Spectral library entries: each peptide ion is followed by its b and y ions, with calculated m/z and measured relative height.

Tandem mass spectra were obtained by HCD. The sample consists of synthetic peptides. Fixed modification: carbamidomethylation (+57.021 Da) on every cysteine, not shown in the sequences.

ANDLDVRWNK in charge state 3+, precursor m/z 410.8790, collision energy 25
147.113 9 y1
186.087 19 b2
261.156 3 y2
301.114 8 b3
302.172 2 y4^2+
351.706 79 y5^2+
392.701 1 b7^2+
409.219 43 y6^2+
447.235 3 y3
465.761 37 y7^2+
523.275 100 y8^2+
529.225 1 b5
542.762 1 b9^2+
580.296 70 y9^2+
603.336 7 y4
702.405 9 y5
784.395 2 b7
817.432 16 y6
930.516 3 y7
1045.542 1 y8

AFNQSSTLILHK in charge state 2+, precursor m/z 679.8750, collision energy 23
147.113 14 y1
219.113 17 b2
284.172 25 y2
333.156 13 b3
397.256 34 y3
461.214 16 b4
510.340 21 y4
513.801 4 y9^2+
548.246 14 b5
570.822 100 y10^2+
623.424 5 y5
644.356 24 y11^2+
724.472 14 y6
811.504 33 y7
849.410 8 b8
898.536 61 y8
962.494 12 b9
1026.594 23 y9
1075.578 7 b10
1140.637 24 y10
1212.637 14 b11

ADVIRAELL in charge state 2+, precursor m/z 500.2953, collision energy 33
132.102 47 y1
187.071 25 b2
245.186 19 y2
278.166 1 b5^2+
286.140 12 b3
313.685 1 b6^2+
378.206 2 b7^2+
399.224 1 b4
407.263 1 y7^2+
434.748 1 b8^2+
445.266 1 y4
555.325 11 b5
601.367 29 y5
626.362 8 b6
714.451 55 y6
755.405 100 b7
813.519 43 y7
868.489 35 b8
928.546 14 y8

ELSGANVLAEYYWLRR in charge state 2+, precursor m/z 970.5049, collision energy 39
175.119 100 y1
243.134 23 b2
331.220 5 y2
387.187 5 b4
444.304 4 y3
458.225 11 b5
572.267 9 b6
578.799 7 y8^2+
630.383 4 y4
635.341 13 y9^2+
671.336 11 b7
684.875 7 y10^2+
741.896 8 y11^2+
777.415 7 y12^2+
793.447 5 y5
805.926 10 y13^2+
849.442 18 y14^2+
905.984 17 y15^2+
956.510 17 y6
1085.553 7 y7
1156.590 17 y8
1269.674 17 y9
1368.742 5 y10
1482.785 4 y11
1697.876 2 y14
1765.891 5 b15

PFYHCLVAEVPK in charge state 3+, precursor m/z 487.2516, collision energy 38
147.113 21 y1
244.166 100 y2
245.128 11 b2
272.160 1 y5^2+
273.129 9 b4^2+
343.234 9 y3
353.144 22 b5^2+
408.192 7 b3
409.686 11 b6^2+
459.221 5 b7^2+
472.277 2 y4
494.739 2 b8^2+
526.781 5 y9^2+
543.314 11 y5
545.251 10 b4
559.260 1 b9^2+
608.313 1 y10^2+
642.382 6 y6
705.281 10 b5
755.466 2 y7
818.365 8 b6
915.497 2 y8
917.434 5 b7
988.471 4 b8
1052.556 1 y9
1117.514 2 b9

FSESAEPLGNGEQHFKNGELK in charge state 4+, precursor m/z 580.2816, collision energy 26
147.113 3 y1
235.108 6 b2
260.197 6 y2
364.150 1 b3
446.261 1 y4
451.182 3 b4
486.576 3 y13^3+
522.219 6 b5
524.271 1 y14^3+
550.796 1 y9^2+
556.622 64 y15^3+
643.828 13 y11^2+
651.262 24 b6
700.849 15 y12^2+
724.350 1 y20^3+
724.671 1 b20^3+
729.360 100 y13^2+
748.315 11 b7
785.902 17 y14^2+
834.429 42 y15^2+
898.950 1 y16^2+
918.420 1 b9
977.984 2 y18^2+

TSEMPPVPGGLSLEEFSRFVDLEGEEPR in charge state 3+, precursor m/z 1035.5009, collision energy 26
175.119 3 y1
189.087 13 b2
272.172 24 y2
294.143 2 y5^2+
318.130 100 b3
401.214 4 y3
449.170 26 b4
546.223 8 b5
587.278 7 y5
742.344 34 b7
790.889 2 y13^2+
829.405 22 y7
855.410 2 y14^2+
944.432 2 y8
1133.553 6 y20^2+
1182.079 66 y21^2+
1231.614 4 y22^2+
1280.140 25 y23^2+
1328.666 63 y24^2+
1394.187 3 y25^2+
1395.682 4 b14

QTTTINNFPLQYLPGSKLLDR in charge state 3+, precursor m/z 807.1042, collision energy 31
175.119 12 y1
202.119 3 y3^2+
230.114 9 b2
290.146 2 y2
394.735 1 y7^2+
403.230 3 y3
432.209 1 b4
443.261 23 y8^2+
499.803 5 y9^2+
516.314 4 y4
545.293 2 b5
581.335 1 y10^2+
644.409 2 y5
645.364 3 y11^2+
701.906 2 y12^2+
731.441 1 y6
750.433 22 y13^2+
773.379 1 b7
788.462 6 y7
823.967 9 y14^2+
885.515 100 y8
920.447 3 b8
938.010 5 y16^2+
994.552 2 y17^2+
998.599 18 y9
1045.076 1 y18^2+
1095.599 2 y19^2+
1130.584 1 b10
1161.663 22 y10
1258.643 2 b11
1289.721 8 y11
1402.805 4 y12
1499.858 18 y13

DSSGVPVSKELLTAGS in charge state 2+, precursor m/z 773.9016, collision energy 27
106.050 3 y1
163.071 7 y2
203.066 6 b2
234.108 4 y3
290.098 2 b3
335.156 12 y4
347.120 48 b4
446.188 63 b5
448.240 2 y5
493.743 2 b10^2+
543.241 2 b6
550.285 2 b11^2+
551.311 27 y11^2+
606.827 3 b12^2+
642.309 3 b7
657.351 7 b13^2+
692.870 2 b14^2+
818.462 3 y8
905.494 8 y9
986.479 3 b10
1004.562 2 y10
1099.563 9 b11
1101.615 100 y11
1200.683 2 y12
1212.647 8 b12
1313.695 2 b13